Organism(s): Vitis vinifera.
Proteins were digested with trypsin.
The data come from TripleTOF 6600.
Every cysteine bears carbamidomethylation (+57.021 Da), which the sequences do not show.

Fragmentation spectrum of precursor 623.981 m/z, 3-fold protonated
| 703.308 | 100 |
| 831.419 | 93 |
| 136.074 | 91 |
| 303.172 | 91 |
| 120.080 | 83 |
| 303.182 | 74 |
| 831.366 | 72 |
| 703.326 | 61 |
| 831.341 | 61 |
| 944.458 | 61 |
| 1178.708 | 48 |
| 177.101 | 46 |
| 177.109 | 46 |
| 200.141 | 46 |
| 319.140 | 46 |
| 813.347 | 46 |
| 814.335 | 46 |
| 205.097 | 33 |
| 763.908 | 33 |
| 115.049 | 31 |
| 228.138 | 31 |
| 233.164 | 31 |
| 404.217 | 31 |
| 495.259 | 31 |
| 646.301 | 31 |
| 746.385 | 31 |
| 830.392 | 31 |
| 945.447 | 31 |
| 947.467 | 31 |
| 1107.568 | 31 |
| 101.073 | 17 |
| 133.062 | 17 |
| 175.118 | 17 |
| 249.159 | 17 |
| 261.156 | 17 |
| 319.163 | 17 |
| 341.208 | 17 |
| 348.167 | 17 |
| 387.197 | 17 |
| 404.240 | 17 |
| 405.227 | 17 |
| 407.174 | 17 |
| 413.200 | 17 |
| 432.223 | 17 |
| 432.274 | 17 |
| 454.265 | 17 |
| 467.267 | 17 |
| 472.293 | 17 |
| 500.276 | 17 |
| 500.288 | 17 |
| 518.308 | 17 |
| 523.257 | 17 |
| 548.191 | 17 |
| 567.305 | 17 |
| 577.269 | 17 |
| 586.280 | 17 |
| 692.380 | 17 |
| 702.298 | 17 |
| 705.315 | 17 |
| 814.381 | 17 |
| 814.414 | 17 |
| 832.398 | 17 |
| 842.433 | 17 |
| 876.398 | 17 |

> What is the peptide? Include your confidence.
GFNILFAYIQGNNDQR, probability 99%

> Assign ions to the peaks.
101.07 (Imm-Q); 120.08 (Imm-F); 136.07 (Imm-Y); 175.12 (y1); 177.10 (a2); 205.10 (b2); 303.18 (y2); 319.14 (b3); 407.17 (y7-18^2+); 432.22 (b4); 495.26 (internal-LFAY); 646.30 (y5); 692.38 (b6); 703.31 (y6); 746.39 (b7-17); 813.35 (y7-18); 814.34 (y7-17); 831.37 (y7); 944.46 (y8); 945.45 (y8 iso1)